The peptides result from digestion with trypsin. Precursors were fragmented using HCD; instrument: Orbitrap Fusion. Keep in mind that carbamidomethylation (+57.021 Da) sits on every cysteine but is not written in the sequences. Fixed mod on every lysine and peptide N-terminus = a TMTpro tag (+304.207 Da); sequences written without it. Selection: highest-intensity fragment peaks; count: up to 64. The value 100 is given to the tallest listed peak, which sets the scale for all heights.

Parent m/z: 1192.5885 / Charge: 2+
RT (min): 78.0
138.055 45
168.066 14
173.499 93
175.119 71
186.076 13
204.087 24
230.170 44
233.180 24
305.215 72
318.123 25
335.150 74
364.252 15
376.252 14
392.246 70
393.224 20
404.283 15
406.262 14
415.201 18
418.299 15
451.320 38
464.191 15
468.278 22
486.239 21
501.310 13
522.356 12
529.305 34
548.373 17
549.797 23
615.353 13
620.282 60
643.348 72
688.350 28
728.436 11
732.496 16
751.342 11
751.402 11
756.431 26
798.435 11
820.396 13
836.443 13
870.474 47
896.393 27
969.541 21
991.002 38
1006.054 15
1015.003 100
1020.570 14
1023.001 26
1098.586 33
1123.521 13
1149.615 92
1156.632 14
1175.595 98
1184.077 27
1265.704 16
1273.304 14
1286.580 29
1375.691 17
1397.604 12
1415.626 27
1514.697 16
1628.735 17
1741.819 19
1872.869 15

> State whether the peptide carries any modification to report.
The answer is no.

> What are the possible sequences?
1. SHNLNVEYNIFEGVECR (confidence 0.99)

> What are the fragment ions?
ion	m/z
y1	175.119
whole tag	305.215
y2-NH3	318.123
y2	335.150
a1	364.252
b1	392.246
y3	464.191
a2	501.310
b2	529.305
a3	615.353
y5	620.282
b3	643.348
b9(2+)	688.350
a4	728.436
b4	756.431
b5	870.474
y7	896.393
b6	969.541
b7	1098.586
y9	1123.521
p-NH3(2+)	1184.077
y10	1286.580
b9	1375.691
y11-H2O	1397.604
y11	1415.626
y12	1514.697
y13	1628.735
y14	1741.819